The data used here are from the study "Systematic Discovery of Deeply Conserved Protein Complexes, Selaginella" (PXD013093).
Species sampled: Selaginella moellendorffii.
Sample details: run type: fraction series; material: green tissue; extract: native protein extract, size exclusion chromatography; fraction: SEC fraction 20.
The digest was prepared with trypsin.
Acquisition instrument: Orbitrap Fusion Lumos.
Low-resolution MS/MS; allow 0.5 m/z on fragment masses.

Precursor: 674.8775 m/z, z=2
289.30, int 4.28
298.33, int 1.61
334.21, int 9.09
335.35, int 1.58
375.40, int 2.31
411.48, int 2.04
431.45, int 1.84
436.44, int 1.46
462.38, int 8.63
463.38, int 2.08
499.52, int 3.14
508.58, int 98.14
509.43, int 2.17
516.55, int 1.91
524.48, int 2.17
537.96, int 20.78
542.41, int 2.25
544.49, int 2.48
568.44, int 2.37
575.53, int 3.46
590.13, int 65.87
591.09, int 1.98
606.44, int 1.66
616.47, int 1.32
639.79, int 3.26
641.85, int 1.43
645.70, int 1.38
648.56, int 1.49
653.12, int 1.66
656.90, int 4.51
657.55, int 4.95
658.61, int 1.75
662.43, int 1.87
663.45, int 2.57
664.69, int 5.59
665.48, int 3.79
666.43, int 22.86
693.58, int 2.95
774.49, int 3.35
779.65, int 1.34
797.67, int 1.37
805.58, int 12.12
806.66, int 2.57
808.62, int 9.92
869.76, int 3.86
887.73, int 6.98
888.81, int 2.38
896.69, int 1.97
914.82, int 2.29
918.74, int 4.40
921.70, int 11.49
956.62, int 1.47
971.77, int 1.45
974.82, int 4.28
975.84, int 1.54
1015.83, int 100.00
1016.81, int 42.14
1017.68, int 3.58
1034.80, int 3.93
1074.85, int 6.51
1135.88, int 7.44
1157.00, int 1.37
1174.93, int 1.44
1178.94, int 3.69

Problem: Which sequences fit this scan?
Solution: GLYPIETISTVR
Chance of being right: 99%
Alternative assignments: none

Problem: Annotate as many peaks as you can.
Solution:
334.21: b3
375.40: y3
462.38: y4
463.38: y4 M+1
508.58: y9(2+)
544.49: b5
575.53: y5
590.13: y10(2+)
774.49: b7
805.58: y7
806.66: y7 M+1
869.76: b8-18
887.73: b8
888.81: b8 M+1
918.74: y8
974.82: b9
975.84: b9 M+1
1015.83: y9
1016.81: y9 M+1
1178.94: y10

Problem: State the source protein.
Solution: Pyruvate kinase (SELMODRAFT_140876, D8QSY2), residues 355 to 366; it is shared, with other genes numbering 1.

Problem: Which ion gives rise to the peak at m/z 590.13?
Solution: For m/z 590.13, the assignment is y10(2+): the last 10 residues (YPIETISTVR), charge 2+.

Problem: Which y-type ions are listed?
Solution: y3, y4, y5, y7, y8, y9 and y10.

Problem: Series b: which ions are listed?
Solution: b3, b5, b7, b8 and b9.